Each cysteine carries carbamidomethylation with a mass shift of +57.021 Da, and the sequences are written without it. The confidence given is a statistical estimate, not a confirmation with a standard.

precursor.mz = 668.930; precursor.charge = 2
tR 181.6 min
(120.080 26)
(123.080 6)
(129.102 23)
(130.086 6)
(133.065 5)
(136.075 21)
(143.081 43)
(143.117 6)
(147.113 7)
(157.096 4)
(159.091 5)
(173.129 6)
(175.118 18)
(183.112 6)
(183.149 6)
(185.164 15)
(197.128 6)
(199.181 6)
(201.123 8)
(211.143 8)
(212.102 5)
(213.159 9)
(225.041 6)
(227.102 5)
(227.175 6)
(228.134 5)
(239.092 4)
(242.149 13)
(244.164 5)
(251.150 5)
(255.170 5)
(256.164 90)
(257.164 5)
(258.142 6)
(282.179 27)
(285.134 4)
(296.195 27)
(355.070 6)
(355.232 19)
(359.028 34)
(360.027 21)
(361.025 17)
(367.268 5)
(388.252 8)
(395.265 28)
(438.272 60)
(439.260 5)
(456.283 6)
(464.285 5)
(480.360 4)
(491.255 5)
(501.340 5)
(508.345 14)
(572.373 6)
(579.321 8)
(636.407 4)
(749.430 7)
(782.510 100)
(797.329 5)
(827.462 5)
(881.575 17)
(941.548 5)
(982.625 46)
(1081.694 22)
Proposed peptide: (+43.01)-VLVTVPLALLQK (prob. 99%)
Modified residues: carbamylation on the N-terminus
Formula: C63H113N15O16
Theoretical neutral mass: 1335.8490 Da
Intensity explained: 68%
Backbone bonds with an ion: 9 of 11
Protein match: Lysine-specific histone demethylase 2 (KDM1B, Q8NB78)
Position in protein: 623-634
Order not fixed by the main ion series: P6-L7, L10-Q11
Fragment ions: {"129.102": "y1-H2O+", "130.086": "y1-NH3+", "143.081": "b1+", "147.113": "y1+", "173.129": "VT-CO internal", "183.112": "VT-H2O internal", "183.149": "PL-CO internal", "185.164": "LV-CO internal", "197.128": "VP internal", "199.181": "LL-CO internal", "201.123": "VT internal", "211.143": "PL internal", "213.159": "LV internal", "227.175": "LL internal", "242.149": "LQ internal", "256.164": "b2+", "258.142": "y2-NH3+", "282.179": "PLA internal", "355.232": "b3+", "388.252": "y3+", "395.265": "PLAL internal", "438.272": "b4-H2O+", "456.283": "b4+", "501.340": "y4+", "508.345": "PLALL internal", "572.373": "y5+", "636.407": "PLALLQ internal", "782.510": "y7+", "881.575": "y8+", "982.625": "y9+", "1081.694": "y10+"}

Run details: Sampled organism(s): Homo sapiens. The sample: run type: fraction series; strain: HEK293; material: cells; dose: 1 mg peptide; fraction: 04. Protease for the digest: trypsin. Fragmentation mode: HCD.